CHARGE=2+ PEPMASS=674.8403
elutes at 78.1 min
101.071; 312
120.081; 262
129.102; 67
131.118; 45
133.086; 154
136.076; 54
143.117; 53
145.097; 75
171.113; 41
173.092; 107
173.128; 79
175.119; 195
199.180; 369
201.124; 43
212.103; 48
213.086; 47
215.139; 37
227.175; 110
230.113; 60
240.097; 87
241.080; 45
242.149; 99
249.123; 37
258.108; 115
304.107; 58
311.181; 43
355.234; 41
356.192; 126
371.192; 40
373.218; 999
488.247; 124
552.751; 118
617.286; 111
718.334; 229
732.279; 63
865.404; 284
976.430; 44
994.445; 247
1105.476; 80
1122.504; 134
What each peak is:
y1+	175.119
y3+	373.218
y4+	488.247
y5+	617.286
y6+	718.334
y7+	865.404
y8+	994.445
y9+	1122.504
b2+	227.175
b3+	355.234
y3-NH3+	356.192
y8-H2O+	976.430
y9-NH3+	1105.476
y9-H2O++	552.751
a2+	199.180
int DP	213.086
int QE-CO	230.113
int QE-H2O	240.097
int LQ	242.149
int FT	249.123
int QE	258.108
int LQE	371.192
imm(Q)	101.071
imm(F)	120.081
Proposed sequence: LLQEFTEDPTR
Probability correct: 99%
Modified residues: none
Theoretical neutral mass: 1347.6670 Da
Bond coverage: 8 of 10
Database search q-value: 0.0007
Order not fixed by the main ion series: P9-T10

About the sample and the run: Organism: Mycolicibacterium smegmatis MC2 155. Sample details: strain: MC2155; treatment: anti-FLAG co-immunoprecipitation. Digest: trypsin. Instrument: Q Exactive.